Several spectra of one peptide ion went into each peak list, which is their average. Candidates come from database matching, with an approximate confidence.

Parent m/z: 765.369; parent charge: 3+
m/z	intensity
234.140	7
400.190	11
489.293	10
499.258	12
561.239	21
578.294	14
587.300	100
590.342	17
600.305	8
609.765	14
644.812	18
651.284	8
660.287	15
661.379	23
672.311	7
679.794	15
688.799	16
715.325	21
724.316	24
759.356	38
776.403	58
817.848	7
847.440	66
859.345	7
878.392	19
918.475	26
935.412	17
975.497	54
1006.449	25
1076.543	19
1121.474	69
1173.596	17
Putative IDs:
  VYHVTDYGADPTGAADATAAISK (confidence 99%)
Mods: none
Calculated mass: 2293.0863 Da
Matched intensity: 97%
Bond coverage: 17 of 22
Fragment annotation: y(2) at 234.14 | y(5) at 489.29 | y(6) at 590.34 | y(7) at 661.38 | y(8) at 776.40 | y(9) at 847.44 | y(10) at 918.48 | y(11) at 975.50 | y(12) at 1076.54 | y(13) at 1173.60 | y(13)++ at 587.30 | y(14)++ at 644.81 | b(3) at 400.19 | b(4) at 499.26 | b(5) at 600.31 | b(6) at 715.33 | b(7) at 878.39 | b(8) at 935.41 | b(9) at 1006.45 | b(10) at 1121.47 | b(10)++ at 561.24 | b(11)++ at 609.77 | b(12)++ at 660.29 | b(13)++ at 688.80 | b(14)++ at 724.32 | y(13)-H2O++ at 578.29 | b(12)-H2O++ at 651.28 | b(13)-H2O++ at 679.79 | p-H2O+++ at 759.36

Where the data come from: The sample is from Zea mays. The peptide ions were fragmented by CID.